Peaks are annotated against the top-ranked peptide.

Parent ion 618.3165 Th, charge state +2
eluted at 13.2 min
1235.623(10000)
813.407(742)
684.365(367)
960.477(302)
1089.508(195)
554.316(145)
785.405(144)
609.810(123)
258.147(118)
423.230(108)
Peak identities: 684.365 b6; 813.407 b7 +E; 960.477 b8 +F; 1089.508 b9 +E; 258.147 y2-H2O; 609.810 parent-NH3 2+; 1235.623 parent
Peptide: LRDGLEEFEK (prob. 0.90)
Modified residues: none; Elemental formula: C54H86N14O19; Error: -0.7 ppm; Matched intensity: 97%; Cleavages seen: 4 of 9; Protein: Coagulation factor 5/8 type domain protein (Amuc_0803, B2UQA1)

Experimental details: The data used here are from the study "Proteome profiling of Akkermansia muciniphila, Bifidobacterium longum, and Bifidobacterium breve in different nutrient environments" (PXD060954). The sample is from Akkermansia muciniphila ATCC BAA-835. The sample: strain: ATCC BAA-835; treatment: monoculture; medium: BHI base medium; material: cell pellet; time: 24 h. Proteins were cut into peptides with trypsin. Spectra from timsTOF Pro.